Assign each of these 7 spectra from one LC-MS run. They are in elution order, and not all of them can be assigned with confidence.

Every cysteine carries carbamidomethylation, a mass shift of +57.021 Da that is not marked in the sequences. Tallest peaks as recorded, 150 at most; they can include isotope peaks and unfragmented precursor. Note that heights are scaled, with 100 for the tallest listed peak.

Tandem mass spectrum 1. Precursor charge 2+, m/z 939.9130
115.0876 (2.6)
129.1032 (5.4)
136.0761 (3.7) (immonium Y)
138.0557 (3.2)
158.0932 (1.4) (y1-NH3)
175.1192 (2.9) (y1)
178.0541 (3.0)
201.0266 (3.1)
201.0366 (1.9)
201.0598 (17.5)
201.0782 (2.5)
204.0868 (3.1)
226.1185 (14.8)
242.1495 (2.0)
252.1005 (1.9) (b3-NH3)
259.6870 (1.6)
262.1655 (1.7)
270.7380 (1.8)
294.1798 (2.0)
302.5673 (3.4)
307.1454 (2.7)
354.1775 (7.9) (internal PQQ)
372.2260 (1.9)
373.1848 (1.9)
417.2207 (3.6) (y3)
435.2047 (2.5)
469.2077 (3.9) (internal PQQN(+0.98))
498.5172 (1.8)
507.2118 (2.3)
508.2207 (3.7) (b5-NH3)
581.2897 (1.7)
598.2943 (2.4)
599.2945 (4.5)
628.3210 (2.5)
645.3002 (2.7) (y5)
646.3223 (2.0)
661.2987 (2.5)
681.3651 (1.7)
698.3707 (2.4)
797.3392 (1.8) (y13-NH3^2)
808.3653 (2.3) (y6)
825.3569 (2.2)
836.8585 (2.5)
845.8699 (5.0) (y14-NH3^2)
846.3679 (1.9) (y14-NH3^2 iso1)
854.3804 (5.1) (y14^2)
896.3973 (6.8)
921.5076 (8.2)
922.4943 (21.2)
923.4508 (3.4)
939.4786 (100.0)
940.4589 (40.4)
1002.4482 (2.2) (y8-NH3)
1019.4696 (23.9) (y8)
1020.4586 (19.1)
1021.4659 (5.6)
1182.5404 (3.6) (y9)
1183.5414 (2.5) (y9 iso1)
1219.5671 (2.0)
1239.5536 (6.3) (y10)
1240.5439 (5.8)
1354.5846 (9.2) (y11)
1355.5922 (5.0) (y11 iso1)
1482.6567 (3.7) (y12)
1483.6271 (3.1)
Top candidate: GNPQQN(+0.98)GYPNYNNNQR
Posterior probability: 0.99
Theoretical neutral mass: 1877.8041 Da; Bond coverage: 10 of 15

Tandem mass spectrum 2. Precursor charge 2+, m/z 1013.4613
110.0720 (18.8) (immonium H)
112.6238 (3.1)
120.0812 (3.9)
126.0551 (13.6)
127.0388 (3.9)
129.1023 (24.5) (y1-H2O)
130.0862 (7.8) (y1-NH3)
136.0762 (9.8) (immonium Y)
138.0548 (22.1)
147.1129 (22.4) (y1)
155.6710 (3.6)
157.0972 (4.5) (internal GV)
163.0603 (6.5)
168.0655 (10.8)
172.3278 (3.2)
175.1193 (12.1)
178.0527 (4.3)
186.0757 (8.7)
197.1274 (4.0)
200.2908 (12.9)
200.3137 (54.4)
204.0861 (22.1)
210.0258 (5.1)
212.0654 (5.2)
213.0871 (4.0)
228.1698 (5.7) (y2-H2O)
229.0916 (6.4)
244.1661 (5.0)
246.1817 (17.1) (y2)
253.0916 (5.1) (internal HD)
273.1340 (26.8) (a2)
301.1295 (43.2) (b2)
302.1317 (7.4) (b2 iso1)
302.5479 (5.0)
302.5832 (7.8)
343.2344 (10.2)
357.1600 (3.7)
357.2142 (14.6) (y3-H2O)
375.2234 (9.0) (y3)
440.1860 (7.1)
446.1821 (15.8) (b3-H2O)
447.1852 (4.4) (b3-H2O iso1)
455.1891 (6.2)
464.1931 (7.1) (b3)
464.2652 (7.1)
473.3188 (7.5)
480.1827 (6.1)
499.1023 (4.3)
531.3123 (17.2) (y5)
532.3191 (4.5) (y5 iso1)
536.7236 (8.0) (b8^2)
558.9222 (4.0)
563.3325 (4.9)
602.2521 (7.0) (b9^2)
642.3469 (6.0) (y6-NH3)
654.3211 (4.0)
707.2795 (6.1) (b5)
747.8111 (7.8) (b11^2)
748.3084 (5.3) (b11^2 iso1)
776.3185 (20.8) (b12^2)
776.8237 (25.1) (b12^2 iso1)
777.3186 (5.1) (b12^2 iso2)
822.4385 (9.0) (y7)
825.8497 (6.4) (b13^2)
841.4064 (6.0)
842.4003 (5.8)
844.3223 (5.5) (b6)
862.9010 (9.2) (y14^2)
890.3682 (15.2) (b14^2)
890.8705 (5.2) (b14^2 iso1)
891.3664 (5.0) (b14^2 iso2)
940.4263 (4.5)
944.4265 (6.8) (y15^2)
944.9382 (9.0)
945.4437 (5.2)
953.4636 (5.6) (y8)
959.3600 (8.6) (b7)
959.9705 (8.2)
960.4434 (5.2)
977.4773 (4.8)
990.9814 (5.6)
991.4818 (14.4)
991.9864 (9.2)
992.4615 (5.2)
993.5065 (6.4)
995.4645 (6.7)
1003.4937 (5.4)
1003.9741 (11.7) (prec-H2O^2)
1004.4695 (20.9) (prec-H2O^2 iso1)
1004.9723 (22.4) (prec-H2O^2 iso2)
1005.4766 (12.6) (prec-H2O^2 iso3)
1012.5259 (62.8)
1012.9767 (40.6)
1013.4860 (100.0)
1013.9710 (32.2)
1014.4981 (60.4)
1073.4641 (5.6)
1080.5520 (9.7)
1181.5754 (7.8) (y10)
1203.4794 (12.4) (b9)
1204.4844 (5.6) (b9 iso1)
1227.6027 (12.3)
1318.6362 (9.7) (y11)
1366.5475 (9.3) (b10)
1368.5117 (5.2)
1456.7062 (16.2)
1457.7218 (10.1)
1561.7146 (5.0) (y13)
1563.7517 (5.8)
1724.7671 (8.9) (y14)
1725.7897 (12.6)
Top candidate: HYYNEHDLMYQGVEVK with an M+1 precursor
Posterior probability: 0.99
Theoretical neutral mass: 2023.9098 Da; Bond coverage: 14 of 15

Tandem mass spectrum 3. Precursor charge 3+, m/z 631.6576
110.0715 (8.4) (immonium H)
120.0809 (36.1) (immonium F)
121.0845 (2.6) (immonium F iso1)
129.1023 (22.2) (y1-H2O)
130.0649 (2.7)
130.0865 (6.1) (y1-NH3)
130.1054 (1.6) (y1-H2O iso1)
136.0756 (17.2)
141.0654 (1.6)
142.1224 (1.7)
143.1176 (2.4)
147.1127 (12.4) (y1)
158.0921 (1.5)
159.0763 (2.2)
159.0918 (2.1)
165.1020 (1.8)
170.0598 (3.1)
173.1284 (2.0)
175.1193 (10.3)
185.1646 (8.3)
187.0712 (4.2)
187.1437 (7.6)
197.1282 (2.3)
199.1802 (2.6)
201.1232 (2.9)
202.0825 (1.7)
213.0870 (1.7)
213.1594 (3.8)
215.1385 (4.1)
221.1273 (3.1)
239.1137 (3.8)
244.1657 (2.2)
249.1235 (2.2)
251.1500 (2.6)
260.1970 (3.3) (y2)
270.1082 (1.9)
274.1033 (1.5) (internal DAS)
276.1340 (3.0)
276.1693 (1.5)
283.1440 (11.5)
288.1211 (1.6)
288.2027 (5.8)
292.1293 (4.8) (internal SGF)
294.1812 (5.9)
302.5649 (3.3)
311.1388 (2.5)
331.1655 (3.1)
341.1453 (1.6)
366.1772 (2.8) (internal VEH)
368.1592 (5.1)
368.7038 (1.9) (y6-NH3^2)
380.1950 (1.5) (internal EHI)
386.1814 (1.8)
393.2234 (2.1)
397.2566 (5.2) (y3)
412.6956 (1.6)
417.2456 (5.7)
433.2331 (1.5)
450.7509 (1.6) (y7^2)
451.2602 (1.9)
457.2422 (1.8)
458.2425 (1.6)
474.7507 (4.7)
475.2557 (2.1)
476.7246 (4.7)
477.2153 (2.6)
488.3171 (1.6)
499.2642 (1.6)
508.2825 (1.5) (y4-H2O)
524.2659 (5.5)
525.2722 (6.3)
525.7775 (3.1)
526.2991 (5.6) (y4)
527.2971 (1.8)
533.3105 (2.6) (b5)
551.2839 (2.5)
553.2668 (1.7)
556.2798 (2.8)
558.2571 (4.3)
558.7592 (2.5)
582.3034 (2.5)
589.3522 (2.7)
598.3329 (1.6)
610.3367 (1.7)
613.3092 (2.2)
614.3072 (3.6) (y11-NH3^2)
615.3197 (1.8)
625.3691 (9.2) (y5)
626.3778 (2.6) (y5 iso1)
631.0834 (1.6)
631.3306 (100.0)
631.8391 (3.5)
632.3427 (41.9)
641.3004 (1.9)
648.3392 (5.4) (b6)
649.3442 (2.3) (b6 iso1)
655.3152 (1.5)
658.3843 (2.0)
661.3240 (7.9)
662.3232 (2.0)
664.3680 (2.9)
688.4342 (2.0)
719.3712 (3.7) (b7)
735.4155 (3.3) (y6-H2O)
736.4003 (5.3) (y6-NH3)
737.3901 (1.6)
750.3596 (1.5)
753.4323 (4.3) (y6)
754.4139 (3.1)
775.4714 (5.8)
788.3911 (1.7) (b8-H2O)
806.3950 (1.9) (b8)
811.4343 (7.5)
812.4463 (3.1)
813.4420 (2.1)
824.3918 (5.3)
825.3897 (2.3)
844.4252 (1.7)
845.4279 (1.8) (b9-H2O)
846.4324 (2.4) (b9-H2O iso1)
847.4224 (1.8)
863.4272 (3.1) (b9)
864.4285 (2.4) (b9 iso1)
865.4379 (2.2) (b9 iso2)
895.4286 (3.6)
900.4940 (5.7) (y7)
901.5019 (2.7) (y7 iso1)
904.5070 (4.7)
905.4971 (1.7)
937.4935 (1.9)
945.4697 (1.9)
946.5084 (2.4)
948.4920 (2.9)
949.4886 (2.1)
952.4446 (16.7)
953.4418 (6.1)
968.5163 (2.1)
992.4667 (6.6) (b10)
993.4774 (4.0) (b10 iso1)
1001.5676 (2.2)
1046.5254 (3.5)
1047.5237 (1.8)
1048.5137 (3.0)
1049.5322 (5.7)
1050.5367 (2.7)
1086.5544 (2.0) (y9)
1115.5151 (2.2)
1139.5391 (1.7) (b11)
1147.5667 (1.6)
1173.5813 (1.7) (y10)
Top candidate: KSGFIDASGEFQVEHIK with an M+1 precursor
Posterior probability: 0.99
Theoretical neutral mass: 1890.9476 Da; Bond coverage: 12 of 16

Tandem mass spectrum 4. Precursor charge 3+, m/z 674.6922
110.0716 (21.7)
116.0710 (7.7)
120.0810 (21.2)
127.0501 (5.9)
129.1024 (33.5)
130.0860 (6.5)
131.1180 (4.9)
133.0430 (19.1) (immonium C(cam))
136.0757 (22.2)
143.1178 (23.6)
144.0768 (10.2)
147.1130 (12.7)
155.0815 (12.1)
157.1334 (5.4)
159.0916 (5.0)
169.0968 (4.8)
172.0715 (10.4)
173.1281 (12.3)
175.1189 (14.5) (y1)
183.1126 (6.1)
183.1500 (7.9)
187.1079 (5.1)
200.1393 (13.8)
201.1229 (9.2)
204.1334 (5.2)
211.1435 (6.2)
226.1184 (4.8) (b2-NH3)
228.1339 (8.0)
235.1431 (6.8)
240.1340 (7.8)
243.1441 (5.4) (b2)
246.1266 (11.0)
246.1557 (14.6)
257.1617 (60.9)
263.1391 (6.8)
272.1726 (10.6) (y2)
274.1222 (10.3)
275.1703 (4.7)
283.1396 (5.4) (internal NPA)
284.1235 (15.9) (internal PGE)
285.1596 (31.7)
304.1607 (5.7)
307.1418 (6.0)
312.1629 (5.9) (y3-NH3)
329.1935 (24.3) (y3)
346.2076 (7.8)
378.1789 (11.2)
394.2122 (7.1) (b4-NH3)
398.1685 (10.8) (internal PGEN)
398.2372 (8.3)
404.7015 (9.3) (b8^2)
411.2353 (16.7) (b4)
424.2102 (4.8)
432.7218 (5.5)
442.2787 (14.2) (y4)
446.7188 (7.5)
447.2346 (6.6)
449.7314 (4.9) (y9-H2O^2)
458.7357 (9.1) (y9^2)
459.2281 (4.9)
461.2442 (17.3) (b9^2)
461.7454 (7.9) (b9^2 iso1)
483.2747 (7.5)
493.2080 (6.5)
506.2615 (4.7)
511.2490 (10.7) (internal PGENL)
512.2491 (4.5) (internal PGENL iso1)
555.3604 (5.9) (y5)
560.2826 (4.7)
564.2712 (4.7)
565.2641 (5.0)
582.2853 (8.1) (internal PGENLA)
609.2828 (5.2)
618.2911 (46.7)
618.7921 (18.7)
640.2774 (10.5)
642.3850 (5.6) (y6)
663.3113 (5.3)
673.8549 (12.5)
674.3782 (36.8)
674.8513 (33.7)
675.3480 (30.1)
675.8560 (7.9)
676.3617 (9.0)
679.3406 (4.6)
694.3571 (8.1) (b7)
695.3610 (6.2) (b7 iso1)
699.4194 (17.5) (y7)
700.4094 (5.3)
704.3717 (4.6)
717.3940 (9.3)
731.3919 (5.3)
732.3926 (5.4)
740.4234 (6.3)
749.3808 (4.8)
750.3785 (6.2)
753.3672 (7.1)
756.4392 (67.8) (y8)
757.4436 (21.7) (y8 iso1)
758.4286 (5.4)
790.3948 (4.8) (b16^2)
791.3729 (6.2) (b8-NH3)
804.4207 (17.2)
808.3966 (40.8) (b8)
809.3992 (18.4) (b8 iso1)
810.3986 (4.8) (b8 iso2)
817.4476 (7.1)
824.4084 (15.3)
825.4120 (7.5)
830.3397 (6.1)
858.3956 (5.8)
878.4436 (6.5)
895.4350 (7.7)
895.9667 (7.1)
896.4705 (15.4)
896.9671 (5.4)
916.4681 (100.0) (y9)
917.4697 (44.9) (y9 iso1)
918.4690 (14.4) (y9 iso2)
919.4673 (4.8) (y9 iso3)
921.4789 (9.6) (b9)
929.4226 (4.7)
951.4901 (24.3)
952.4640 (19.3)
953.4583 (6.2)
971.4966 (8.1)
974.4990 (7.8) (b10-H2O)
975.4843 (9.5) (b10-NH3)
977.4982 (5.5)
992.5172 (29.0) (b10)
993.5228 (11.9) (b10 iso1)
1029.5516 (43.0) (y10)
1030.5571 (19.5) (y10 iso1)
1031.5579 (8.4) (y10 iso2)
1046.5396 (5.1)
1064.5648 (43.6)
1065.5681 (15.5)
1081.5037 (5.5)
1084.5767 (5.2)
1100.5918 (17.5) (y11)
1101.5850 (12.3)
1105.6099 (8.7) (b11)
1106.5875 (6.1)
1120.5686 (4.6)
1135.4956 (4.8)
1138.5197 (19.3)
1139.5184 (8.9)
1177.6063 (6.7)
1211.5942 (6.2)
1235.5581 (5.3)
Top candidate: KNPAPGENLAICGGSLIGPR with an M+1 precursor
Posterior probability: 0.99
Theoretical neutral mass: 2020.0524 Da; Bond coverage: 15 of 19

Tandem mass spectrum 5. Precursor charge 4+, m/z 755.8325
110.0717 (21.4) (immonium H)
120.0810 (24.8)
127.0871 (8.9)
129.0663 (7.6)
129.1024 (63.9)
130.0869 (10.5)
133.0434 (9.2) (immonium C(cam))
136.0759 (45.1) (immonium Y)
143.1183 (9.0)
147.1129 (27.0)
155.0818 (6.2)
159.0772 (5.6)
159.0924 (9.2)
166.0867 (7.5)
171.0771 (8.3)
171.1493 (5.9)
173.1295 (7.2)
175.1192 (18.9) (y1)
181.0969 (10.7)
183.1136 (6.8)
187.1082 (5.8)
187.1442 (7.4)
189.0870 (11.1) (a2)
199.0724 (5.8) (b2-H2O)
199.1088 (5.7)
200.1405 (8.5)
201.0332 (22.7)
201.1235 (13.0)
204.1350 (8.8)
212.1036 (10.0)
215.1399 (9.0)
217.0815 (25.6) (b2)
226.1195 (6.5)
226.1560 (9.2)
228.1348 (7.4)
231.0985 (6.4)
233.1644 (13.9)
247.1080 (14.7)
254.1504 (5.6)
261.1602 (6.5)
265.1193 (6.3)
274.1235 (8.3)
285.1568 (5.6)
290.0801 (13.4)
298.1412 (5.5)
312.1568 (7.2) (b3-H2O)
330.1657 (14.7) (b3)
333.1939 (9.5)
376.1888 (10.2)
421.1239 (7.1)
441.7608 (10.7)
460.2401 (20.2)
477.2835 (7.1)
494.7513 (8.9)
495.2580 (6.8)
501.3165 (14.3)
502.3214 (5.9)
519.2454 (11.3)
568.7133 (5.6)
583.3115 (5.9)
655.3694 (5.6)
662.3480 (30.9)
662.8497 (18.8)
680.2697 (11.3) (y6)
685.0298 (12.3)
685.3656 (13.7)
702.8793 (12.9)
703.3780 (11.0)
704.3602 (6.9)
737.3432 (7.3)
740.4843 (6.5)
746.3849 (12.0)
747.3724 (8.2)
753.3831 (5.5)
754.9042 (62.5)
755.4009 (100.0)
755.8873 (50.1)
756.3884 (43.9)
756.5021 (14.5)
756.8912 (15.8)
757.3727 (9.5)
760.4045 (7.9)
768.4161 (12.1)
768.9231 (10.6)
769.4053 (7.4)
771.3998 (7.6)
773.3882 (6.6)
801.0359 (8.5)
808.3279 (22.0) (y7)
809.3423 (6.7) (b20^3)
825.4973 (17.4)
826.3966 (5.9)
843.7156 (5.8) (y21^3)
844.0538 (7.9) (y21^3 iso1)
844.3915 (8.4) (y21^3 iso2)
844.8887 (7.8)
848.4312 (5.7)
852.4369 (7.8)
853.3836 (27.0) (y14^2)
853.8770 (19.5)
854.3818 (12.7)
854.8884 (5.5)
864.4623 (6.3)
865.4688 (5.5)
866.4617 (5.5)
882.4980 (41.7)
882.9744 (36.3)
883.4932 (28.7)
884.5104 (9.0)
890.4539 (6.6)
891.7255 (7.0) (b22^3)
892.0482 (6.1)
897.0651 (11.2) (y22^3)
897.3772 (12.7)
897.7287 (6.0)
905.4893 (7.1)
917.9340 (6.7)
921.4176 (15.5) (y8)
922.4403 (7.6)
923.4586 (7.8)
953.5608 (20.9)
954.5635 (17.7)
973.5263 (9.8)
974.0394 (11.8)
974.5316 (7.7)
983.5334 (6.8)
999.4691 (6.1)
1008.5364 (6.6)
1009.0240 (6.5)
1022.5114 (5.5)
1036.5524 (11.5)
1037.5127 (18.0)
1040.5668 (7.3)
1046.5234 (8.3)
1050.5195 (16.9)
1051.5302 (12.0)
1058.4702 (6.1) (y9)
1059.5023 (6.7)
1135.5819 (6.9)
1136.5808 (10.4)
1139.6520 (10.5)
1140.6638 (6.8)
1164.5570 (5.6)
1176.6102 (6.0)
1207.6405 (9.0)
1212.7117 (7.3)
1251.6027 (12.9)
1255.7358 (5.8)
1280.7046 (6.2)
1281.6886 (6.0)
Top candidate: TDICEMANSYKPCLYNHLQSSCGNR with an M+2 precursor
Posterior probability: 0.90
Theoretical neutral mass: 3017.2888 Da; Bond coverage: 11 of 24

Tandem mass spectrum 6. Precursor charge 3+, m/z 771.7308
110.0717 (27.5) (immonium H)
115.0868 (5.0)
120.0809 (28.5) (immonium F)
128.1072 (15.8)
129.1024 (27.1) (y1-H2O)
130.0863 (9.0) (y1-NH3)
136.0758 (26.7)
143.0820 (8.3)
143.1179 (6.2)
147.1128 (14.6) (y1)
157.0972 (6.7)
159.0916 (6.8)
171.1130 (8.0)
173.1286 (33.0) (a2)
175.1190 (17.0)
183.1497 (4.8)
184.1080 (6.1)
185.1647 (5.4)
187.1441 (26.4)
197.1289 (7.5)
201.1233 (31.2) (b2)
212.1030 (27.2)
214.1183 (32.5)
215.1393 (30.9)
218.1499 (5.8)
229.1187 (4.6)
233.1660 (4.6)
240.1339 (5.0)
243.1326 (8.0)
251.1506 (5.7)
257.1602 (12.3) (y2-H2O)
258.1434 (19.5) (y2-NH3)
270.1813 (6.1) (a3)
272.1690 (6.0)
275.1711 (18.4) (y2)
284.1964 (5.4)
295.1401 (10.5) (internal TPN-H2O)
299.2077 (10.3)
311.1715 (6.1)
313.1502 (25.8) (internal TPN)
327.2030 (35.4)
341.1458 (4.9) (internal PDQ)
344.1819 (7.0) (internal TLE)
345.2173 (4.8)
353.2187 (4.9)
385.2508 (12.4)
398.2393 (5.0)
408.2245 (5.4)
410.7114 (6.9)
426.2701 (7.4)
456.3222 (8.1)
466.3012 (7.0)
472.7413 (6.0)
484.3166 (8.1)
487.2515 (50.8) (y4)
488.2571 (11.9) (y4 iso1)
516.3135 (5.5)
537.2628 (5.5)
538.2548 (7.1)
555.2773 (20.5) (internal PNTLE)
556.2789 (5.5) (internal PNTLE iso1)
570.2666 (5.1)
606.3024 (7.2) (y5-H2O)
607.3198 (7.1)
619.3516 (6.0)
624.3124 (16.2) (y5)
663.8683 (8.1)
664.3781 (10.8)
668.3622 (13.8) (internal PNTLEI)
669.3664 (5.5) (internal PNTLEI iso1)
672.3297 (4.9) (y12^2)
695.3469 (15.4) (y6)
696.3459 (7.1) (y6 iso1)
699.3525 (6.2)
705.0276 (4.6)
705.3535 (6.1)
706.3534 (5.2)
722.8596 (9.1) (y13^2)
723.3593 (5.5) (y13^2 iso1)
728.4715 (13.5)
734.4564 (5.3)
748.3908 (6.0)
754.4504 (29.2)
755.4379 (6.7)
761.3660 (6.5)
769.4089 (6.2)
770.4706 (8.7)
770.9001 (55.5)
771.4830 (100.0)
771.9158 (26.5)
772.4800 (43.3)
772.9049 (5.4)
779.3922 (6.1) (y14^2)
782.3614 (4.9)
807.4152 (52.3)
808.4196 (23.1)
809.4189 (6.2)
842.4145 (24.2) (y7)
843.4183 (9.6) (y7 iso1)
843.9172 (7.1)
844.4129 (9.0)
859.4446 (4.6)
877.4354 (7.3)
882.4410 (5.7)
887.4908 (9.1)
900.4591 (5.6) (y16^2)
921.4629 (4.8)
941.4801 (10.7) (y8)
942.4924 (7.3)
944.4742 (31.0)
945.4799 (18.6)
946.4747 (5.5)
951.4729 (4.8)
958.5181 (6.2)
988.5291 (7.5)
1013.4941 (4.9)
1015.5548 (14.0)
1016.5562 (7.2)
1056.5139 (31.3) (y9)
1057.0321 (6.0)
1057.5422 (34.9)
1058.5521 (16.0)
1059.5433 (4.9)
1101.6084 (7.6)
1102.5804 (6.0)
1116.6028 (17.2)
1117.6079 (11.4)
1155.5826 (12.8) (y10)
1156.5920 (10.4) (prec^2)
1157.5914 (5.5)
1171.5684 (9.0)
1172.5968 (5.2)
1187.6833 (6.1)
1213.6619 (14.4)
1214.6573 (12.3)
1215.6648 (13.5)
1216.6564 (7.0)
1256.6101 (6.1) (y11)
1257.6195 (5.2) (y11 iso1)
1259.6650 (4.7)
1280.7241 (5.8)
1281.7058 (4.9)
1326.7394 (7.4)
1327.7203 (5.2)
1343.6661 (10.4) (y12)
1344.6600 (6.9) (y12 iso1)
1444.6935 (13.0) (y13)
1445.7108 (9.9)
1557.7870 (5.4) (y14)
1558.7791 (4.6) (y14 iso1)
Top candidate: VTPNTLEITSTVDVFAHPDQK with an M+1 precursor
Posterior probability: 0.95
Theoretical neutral mass: 2311.1696 Da; Bond coverage: 15 of 20

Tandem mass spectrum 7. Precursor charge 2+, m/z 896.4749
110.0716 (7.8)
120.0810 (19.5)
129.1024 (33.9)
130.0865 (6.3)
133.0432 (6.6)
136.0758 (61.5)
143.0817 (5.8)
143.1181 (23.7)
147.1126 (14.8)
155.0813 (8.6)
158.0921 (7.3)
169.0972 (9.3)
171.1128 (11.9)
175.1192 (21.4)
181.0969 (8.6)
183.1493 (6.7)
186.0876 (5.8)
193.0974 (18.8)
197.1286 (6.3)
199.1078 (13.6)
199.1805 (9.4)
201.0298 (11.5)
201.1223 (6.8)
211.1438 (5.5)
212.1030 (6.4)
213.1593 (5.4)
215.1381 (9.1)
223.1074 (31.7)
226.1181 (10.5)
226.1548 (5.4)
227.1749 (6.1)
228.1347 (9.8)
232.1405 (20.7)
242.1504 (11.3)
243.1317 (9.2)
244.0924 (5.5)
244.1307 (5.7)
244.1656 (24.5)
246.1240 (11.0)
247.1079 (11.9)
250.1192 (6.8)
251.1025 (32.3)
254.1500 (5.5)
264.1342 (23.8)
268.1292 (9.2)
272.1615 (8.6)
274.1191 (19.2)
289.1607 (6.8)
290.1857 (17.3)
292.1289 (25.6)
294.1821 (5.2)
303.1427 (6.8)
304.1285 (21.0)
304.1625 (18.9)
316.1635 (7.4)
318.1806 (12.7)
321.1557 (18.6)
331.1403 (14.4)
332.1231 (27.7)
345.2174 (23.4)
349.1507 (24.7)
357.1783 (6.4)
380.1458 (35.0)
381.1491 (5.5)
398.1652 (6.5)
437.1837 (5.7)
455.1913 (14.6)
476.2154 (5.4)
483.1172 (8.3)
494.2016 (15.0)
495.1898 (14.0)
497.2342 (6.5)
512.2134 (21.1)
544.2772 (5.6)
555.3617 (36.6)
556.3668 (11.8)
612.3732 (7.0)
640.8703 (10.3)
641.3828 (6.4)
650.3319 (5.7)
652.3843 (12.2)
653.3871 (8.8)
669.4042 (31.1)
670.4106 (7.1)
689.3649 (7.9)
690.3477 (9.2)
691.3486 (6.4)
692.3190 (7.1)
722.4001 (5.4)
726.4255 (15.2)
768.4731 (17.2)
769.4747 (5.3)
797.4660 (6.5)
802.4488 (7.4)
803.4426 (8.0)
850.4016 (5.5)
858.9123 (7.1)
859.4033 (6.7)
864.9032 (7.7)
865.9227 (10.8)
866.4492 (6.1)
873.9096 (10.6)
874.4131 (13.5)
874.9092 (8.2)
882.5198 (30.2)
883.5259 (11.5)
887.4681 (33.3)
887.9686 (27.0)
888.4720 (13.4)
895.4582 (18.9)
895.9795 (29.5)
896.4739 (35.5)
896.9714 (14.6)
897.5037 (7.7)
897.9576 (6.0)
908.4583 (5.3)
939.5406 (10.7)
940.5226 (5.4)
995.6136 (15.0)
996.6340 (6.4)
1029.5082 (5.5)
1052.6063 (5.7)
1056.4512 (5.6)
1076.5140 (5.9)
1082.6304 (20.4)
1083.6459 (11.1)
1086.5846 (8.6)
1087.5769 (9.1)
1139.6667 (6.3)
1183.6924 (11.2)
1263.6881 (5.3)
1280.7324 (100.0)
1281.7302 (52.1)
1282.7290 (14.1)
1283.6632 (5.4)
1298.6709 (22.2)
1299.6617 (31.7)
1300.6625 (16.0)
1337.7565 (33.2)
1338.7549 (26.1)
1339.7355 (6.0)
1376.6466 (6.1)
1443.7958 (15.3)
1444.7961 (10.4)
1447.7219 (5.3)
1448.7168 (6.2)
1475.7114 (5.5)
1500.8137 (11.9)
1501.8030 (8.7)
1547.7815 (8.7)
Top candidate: none found

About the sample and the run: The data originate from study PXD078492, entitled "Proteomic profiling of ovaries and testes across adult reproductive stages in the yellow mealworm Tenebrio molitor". Taxonomy: Tenebrio molitor. Sample conditions: material: ovary; time: 1 days post-eclosion. The enzyme used for digestion was trypsin. Mass spectrometer: Q Exactive HF. Fragmentation method: HCD.